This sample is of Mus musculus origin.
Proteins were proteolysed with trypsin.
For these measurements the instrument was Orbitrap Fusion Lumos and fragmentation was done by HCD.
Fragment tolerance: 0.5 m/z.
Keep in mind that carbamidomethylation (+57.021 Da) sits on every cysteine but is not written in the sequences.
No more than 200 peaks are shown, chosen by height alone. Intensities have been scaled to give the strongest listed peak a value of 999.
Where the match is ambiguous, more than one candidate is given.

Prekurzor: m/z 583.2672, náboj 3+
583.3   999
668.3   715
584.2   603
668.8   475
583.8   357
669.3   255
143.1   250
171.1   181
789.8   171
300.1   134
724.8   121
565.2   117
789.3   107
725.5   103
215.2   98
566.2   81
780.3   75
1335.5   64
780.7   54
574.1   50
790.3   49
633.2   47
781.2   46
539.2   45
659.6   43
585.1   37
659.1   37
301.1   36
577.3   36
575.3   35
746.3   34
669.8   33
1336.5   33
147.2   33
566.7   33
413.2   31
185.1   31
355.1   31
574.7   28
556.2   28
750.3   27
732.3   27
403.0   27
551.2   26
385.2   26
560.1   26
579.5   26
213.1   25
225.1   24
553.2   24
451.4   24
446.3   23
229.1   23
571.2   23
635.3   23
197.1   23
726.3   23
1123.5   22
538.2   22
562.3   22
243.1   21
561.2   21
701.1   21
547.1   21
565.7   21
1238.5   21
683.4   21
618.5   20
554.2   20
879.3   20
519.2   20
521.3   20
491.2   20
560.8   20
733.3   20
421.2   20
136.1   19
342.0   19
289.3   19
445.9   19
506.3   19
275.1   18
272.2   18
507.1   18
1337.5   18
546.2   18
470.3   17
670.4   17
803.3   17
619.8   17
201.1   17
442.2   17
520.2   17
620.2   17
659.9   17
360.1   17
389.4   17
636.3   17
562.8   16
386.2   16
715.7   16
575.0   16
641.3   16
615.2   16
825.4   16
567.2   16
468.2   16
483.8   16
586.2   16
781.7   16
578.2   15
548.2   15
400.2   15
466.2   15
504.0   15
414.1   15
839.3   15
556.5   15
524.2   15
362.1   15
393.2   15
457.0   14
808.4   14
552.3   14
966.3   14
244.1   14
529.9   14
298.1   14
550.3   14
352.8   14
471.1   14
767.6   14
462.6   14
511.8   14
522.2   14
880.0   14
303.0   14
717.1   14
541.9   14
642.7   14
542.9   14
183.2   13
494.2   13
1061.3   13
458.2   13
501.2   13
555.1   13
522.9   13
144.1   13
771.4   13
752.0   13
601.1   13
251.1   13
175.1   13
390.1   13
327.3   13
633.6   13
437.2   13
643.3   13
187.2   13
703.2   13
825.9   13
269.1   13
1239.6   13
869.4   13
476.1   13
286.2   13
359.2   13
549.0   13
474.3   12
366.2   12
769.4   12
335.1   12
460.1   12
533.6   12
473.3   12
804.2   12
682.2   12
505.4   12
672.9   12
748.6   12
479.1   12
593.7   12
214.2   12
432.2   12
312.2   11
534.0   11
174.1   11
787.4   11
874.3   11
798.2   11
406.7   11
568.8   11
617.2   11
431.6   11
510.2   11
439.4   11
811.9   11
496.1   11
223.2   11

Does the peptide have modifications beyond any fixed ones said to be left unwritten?
Modifications to report: none.

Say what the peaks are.
668.3 is y12^2+, 143.1 is a2, 171.1 is b2, 789.8 is y14^2+, 300.1 is b3, 724.8 is y13^2+, 780.3 is y14-H2O^2+, 1335.5 is y12, 1336.5 is y12 M+1, 147.2 is y1, 413.2 is b4, 750.3 is y7, 635.3 is y6, 1123.5 is y10, 1238.5 is y11, 879.3 is y8, 491.2 is y4, 275.1 is y2, 1239.6 is y11 M+1

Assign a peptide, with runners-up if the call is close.
AVEIPDEDEDGSSEKK - 0.99